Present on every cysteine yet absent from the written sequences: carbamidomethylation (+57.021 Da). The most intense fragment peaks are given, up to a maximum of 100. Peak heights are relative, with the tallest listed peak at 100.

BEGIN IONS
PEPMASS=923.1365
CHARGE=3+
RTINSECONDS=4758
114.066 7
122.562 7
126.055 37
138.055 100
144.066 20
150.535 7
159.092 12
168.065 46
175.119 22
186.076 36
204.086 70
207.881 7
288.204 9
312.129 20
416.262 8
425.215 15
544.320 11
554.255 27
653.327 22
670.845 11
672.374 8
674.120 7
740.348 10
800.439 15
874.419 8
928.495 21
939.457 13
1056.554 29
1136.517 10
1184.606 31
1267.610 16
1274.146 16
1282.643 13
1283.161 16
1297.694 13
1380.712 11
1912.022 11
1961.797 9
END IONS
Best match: SSHLEVSQASQLLQQQQQQQLR with O-linked sugar of composition HexNAc1 (+203.079 Da) (unlocalised)
Probability correct: 0.90
Observed mass: 2766.388 Da
Identified fragments: y1 175.119; y2 288.204; y3 416.262; y4 544.320; y5 672.374; y6 800.439; y7 928.495; y8 1056.554; y9 1184.606; y10 1297.694; y16 1912.022; b3 312.129; b4 425.215; b5 554.255; b6 653.327; b7 740.348; b9 939.457; b12 1267.610; b13 1380.712; b11-H2O 1136.517; b16-NH3^2 874.419; HexNAc fragment oxonium 138.055; HexNAc fragment oxonium 144.066; HexNAc-2H2O oxonium 168.065; HexNAc-H2O oxonium 186.076; HexNAc oxonium 204.086; Y0^2 1282.643

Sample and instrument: Source species: Mus musculus. Proteolysis was carried out with trypsin. Fragmentation mode: HCD.